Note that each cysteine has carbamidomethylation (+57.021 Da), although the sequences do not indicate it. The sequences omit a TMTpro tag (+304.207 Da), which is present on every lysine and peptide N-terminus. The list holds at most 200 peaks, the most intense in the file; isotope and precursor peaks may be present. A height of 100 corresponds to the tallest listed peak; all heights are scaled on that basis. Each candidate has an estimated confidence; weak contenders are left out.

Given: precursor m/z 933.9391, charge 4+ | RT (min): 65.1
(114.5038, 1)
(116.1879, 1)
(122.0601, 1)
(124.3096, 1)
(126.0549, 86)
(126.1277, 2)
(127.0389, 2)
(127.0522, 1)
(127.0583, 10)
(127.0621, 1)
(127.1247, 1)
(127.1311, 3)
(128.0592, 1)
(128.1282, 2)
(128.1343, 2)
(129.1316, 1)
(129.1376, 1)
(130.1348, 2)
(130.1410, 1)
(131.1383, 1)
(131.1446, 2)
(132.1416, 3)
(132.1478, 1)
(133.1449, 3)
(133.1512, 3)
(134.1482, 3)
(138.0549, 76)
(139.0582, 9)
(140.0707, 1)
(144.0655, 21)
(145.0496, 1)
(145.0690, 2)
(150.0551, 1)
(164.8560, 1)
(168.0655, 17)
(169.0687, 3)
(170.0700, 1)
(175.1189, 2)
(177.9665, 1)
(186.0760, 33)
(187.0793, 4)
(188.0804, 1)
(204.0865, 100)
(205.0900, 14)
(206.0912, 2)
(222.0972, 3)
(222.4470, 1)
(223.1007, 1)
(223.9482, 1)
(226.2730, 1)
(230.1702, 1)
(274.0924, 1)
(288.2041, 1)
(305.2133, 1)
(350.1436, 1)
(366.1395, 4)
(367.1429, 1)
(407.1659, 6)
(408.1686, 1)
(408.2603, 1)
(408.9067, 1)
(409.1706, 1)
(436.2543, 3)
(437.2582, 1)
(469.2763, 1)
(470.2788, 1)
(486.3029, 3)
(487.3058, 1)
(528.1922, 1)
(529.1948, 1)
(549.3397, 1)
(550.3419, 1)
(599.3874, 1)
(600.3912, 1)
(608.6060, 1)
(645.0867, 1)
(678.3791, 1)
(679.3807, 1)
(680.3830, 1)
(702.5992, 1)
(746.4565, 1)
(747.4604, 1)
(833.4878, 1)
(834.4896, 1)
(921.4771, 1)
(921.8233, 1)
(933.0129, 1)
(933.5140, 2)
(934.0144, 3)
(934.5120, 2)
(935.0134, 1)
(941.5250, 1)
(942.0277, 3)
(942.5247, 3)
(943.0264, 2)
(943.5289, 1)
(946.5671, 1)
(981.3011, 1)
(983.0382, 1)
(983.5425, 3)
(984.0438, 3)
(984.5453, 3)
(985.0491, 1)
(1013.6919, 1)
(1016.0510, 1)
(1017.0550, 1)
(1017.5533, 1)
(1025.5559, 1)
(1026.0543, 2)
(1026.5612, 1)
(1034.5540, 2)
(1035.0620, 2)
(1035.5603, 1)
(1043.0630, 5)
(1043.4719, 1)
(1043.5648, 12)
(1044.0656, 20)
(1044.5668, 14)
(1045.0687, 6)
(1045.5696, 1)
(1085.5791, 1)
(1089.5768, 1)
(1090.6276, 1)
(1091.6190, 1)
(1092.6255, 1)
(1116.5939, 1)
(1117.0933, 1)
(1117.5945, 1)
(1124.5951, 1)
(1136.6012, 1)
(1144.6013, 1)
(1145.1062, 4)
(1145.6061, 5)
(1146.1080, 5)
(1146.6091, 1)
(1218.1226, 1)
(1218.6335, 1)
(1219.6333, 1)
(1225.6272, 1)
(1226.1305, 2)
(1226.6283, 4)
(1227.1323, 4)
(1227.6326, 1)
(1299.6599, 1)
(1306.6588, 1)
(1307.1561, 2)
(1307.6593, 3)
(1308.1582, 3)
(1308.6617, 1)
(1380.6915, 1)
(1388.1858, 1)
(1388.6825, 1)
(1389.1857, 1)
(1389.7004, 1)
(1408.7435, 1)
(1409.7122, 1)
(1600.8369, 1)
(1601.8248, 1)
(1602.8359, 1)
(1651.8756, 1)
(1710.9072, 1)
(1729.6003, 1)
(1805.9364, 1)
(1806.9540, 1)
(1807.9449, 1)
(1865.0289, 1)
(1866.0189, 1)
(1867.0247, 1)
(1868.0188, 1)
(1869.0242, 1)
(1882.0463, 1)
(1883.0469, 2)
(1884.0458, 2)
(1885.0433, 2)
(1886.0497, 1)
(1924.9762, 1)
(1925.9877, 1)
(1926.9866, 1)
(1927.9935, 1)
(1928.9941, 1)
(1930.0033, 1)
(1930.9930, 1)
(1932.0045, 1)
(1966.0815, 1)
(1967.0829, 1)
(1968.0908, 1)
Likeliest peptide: MIENGSLSFLPTLR carrying about 1851 Da of N-glycan of unsettled composition [high]
Peaks accounted for:
* 204.0865 = oxonium HexNAc
* 138.0549 = oxonium HexNAc fragment
* 186.0760 = oxonium HexNAc-H2O
* 144.0655 = oxonium HexNAc fragment
* 168.0655 = oxonium HexNAc-2H2O
* 205.0900 = oxonium HexNAc M+1
* 139.0582 = oxonium HexNAc fragment M+1
* 1043.0630 = Y1++
* 366.1395 = oxonium HexHexNAc
* 187.0793 = oxonium HexNAc-H2O M+1
* 127.1311 = tag reporter
* 134.1482 = tag reporter
* 436.2543 = b1
* 133.1449 = tag reporter
* 133.1512 = tag reporter
* 132.1416 = tag reporter
* 169.0687 = oxonium HexNAc-2H2O M+1
* 486.3029 = y4
* 145.0690 = oxonium HexNAc fragment M+1
* 126.1277 = tag reporter
* 131.1446 = tag reporter
* 206.0912 = oxonium HexNAc M+2
* 128.1343 = tag reporter
* 175.1189 = y1
* 128.1282 = tag reporter
* 130.1348 = tag reporter
* 549.3397 = b2
* 127.1247 = tag reporter
* 833.4878 = y7
* 487.3058 = y4 M+1
* 941.5250 = Y0++
* 129.1376 = tag reporter
* 132.1478 = tag reporter
* 1144.6013 = Y2++
* 367.1429 = oxonium HexHexNAc M+1
* 834.4896 = y7 M+1
* 130.1410 = tag reporter
* 129.1316 = tag reporter
* 131.1383 = tag reporter
* 437.2582 = b1 M+1
* 188.0804 = oxonium HexNAc-H2O M+2
* 550.3419 = b2 M+1
* 305.2133 = tag ion
* 170.0700 = oxonium HexNAc-2H2O M+2

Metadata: The sample under study is from Homo sapiens. Sample conditions: material: aortic valve leaflet; extract: guanidine HCl extract, glycopeptide enriched (HILIC-Z); multiplexed groups: control valve, noncalcified and calcified regions of diseased valve, pooled reference. The digestion used trypsin. Run on Orbitrap Ascend, fragmented with HCD.